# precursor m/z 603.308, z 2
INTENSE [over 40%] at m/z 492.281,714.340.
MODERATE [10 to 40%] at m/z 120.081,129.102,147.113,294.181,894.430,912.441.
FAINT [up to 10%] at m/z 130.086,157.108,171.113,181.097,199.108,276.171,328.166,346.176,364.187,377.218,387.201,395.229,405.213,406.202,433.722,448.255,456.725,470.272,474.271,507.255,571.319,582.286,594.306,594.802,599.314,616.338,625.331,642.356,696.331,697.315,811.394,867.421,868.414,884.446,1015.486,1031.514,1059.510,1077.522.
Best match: RLAEEDPTFK, high
Modified residues: none
Molecular formula: C53H84N14O18
Bonds covered: 6 of 9
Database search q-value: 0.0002
Residues the ladder does not order: R1-E4
Matched peaks: 714.34 = b6; 492.28 = y4; 294.18 = y2; 120.08 = F immonium; 147.11 = y1; 912.44 = b8; 129.10 = y1-H2O; 894.43 = b8-H2O; 697.32 = b6-NH3; 130.09 = y1-NH3; 884.45 = a8; 599.31 = b5; 1031.51 = a9; 474.27 = y4-H2O; 1059.51 = b9; 395.23 = y3; 181.10 = internal-PT-H2O; 470.27 = b4; 328.17 = internal-PTF-H2O; 276.17 = y2-H2O; 594.80 = prec-NH3 2+; 696.33 = b6-H2O; 199.11 = internal-PT; 171.11 = internal-PT-CO; 811.39 = b7; 594.31 = prec-H2O 2+; 346.18 = internal-PTF; 571.32 = a5; 377.22 = y3-H2O; 582.29 = b5-NH3; 456.73 = b8 2+; 406.20 = b7 2+

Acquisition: Digestion was done with trypsin. MS instrument: Orbitrap Exploris 480 | fragmentation: HCD.